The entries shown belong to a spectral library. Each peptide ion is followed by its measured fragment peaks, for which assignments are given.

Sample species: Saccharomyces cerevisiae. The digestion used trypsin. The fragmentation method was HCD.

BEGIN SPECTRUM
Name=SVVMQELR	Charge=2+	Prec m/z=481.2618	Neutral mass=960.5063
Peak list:
101.072		13.8 imm. Q
104.053		8.0 imm. M
110.072		96.4
120.081		32.1
129.103		57.2
129.114		4.5 imm. R
130.087		33.1
136.076		14.6
147.113		31.1
155.119		5.5
157.098		9.2
157.134		19.5
159.113		93.8 a2
166.062		9.9
169.134		5.5
173.129		10.6
175.122		14.7 y1
185.130		5.5
187.108		43.9 b2
187.145		8.3
200.141		10.0
201.123		5.0
203.122		11.1
223.156		9.3
234.124		7.9
240.135		15.4
251.152		19.6
257.142		6.8
285.136		13.2
286.178		7.6 b3
288.205		14.1 y2
310.178		5.5
339.202		7.8
375.242		5.4
417.248		8.5 y3
457.244		5.2
461.954		8.5
462.950		5.4
478.747		4.9
488.247		4.6
490.265		10.5
504.263		5.2
528.285		5.3 y4-NH3
545.305		32.9 y4
561.328		5.4
594.302		10.2
600.348		5.8
603.353		19.3
617.329		6.8
620.331		6.8
638.970		4.7
644.976		6.0
646.335		5.1
651.334		5.6
659.848		4.5
676.347		69.4 y5
704.395		10.5
714.870		5.0
719.376		5.3
723.875		5.9
733.393		6.3
758.382		4.6 y6-NH3
775.414		100.0 y6
805.446		14.0
END SPECTRUM
Probability correct: 0.99

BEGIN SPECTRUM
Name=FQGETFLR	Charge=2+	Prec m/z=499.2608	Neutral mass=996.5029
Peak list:
101.071		3.6 imm. Q
102.056		4.5 imm. E
110.072		5.6
116.071		1.6
120.072		1.5
120.081		100.0 imm. F
129.103		10.1
130.087		3.3
131.050		2.5
131.082		4.4
136.076		6.8
147.113		5.4
155.119		2.4
157.134		1.6
158.093		2.1 y1-NH3
159.077		3.5
159.093		3.9
165.103		32.7
169.062		2.8
169.134		1.6
175.120		14.3 y1
183.114		1.9
186.091		3.0
200.141		6.9
204.136		2.9
217.136		2.8
221.129		2.3
226.120		1.6
231.115		1.7
242.082		4.2
243.134		2.0
245.078		2.1
245.129		1.6
248.139		2.0 a2
259.109		7.4 b2-NH3
271.178		3.1 y2-NH3
276.136		8.4 b2
283.145		1.5
288.204		9.1 y2
298.105		1.6
358.163		3.7
374.244		1.9
416.718		8.1 y7-H2O²⁺
435.274		4.0 y3
481.745		1.5
482.273		2.0
536.323		10.7 y4
587.313		1.5
594.325		3.9
605.322		1.9
665.368		4.8 y5
688.365		3.2
704.377		2.1 y6-H2O
705.367		1.9 y6-NH3
710.433		1.6
722.386		64.7 y6
725.375		3.7
738.431		1.5
752.409		2.0
753.396		1.5
765.423		2.9
833.421		18.9 y7-NH3
850.446		7.4 y7
887.454		2.1
END SPECTRUM
Probability correct: 0.99

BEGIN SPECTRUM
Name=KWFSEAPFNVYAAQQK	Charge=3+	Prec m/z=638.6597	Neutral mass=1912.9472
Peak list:
101.071		14.0 imm. Q
110.072		32.0
120.081		100.0 imm. F
129.103		47.9 y1-H2O
130.087		18.0 y1-NH3
136.076		64.5 imm. Y
147.113		48.1 y1
169.098		8.1
173.129		16.2
175.120		11.6
178.062		9.0
185.093		10.6
195.089		32.1
201.125		25.2
207.114		13.1
217.135		11.1
225.099		12.1
235.109		12.0
240.137		10.1
251.104		10.1
253.095		19.3
260.197		10.6
275.174		14.7 y2
276.170		10.5
308.175		9.8
310.179		14.4
314.154		11.5
326.172		10.1
329.189		9.0
332.164		10.7
359.173		20.2 int(PFN)
385.222		8.6 y3-H2O
386.209		9.6 y3-NH3
404.231		10.0
423.230		12.9
474.269		20.3 y4
498.237		10.1
545.303		35.5 y5
554.260		10.0 b9²⁺
563.273		17.1
619.805		10.8
621.386		10.6
631.305		9.4
640.358		33.5
678.332		8.6 b5
682.417		44.4
708.368		52.2 y6
721.371		8.5 a6
749.367		52.0 b6
751.378		8.3
778.380		18.5
784.908		8.3
785.405		13.5
785.925		9.3
849.416		41.8
902.478		8.9
948.493		10.6
969.622		11.1
993.491		14.9 b8
1082.707		10.7
1095.541		10.5
1107.509		9.6 b9
1108.539		18.1
1182.572		12.1
END SPECTRUM
Probability correct: 0.99